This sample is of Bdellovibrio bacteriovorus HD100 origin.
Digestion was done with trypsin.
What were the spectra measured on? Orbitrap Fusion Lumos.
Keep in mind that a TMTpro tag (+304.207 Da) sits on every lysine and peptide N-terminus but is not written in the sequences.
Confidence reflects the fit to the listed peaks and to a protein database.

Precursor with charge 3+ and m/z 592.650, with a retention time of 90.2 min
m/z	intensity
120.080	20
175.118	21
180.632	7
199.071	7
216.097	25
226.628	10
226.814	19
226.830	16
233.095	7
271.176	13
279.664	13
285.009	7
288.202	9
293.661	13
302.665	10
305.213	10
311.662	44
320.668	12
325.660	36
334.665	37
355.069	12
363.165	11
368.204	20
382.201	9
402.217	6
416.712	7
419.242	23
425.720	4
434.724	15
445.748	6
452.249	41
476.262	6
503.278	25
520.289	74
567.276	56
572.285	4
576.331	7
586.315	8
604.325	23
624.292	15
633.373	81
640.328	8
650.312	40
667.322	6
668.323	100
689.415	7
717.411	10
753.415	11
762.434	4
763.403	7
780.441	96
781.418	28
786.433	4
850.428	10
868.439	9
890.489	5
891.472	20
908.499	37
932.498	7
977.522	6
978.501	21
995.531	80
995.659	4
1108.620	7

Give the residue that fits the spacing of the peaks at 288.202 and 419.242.
A difference of 131.040 is observed; it matches methionine (M), residue mass 131.040.

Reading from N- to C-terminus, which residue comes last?
Arginine, R.

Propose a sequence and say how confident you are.
M(ox)DTISQFLTMIR
ID confidence: very high
Competing matches: nothing close

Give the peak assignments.
175.12 y1, 288.20 y2, 419.24 y3, 520.29 y4, 633.37 y5, 780.44 y6, 908.50 y7, 995.53 y8, 1108.62 y9, 452.25 b1, 567.28 b2, 668.32 b3, 868.44 b5, 271.18 y2-NH3, 402.22 y3-NH3, 762.43 y6-H2O, 890.49 y7-H2O, 891.47 y7-NH3, 445.75 y7-H2O++, 977.52 y8-H2O, 503.28 b2-CH4SO, 604.33 b3-CH4SO, 650.31 b3-H2O, 717.41 b4-CH4SO, 763.40 b4-H2O, 850.43 b5-H2O, 932.50 b6-CH4SO, 640.33 a3, 216.10 internal SQ, 233.10 internal TM, 363.17 internal SQF, 120.08 immonium F, 305.21 cleaved tag

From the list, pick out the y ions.
y1, y2, y3, y4, y5, y6, y7, y8 and y9.

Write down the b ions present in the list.
b1, b2, b3 and b5.

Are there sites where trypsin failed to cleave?
Zero.

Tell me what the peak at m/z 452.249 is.
mz=452.249; ion=b1; description=the first residue (M), charge 1+